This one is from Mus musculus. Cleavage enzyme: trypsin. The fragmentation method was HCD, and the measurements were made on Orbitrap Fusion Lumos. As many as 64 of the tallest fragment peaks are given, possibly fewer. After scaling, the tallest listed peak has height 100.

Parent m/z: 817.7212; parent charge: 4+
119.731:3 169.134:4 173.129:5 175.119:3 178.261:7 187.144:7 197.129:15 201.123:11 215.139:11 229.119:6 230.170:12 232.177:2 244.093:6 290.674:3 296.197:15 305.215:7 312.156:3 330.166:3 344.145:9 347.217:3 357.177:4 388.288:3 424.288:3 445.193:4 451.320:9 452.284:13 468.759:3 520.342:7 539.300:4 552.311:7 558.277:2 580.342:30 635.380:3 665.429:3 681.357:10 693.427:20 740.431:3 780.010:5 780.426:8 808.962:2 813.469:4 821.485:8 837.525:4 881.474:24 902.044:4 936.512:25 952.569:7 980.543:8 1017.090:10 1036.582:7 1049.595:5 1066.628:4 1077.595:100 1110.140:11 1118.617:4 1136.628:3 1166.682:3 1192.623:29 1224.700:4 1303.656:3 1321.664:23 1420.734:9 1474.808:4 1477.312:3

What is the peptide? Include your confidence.
- [+304.2071]-FQIQDISVETEDNK[+304.2071]EK[+304.2071]K[+304.2071] (prob. 0.99)

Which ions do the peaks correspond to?
y1 +K[+304.2071] = 451.320 | y5++ = 780.010 | y5+++ = 520.342 | y6++ +D = 837.525 | y7++ +E = 902.044 | y8++ +T = 952.569 | y8+++ = 635.380 | y9++ +E = 1017.090 | y10++ +V = 1066.628 | y11++ +S = 1110.140 | y11+++ = 740.431 | y12++ +I = 1166.682 | b1 +[+304.2071]-F = 452.284 | b2 +Q = 580.342 | b3 +I = 693.427 | b4 +Q = 821.485 | b5 +D = 936.512 | b6 +I = 1049.595 | b7 +S = 1136.628 | b7-H2O = 1118.617 | a1 = 424.288 | a3 = 665.429 | prec-NH3++++ = 813.469 | int. VET-H2O = 312.156 | int. VET = 330.166 | int. IQD = 357.177 | cleaved tag = 305.215

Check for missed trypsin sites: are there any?
It contains 2, located after K14 and K16.

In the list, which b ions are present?
b1, b2, b3, b4, b5, b6 and b7.

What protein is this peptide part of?
Spectrin beta chain, non-erythrocytic 1 (Sptbn1, Q62261), residues 157 to 173 (shared; other genes: 1).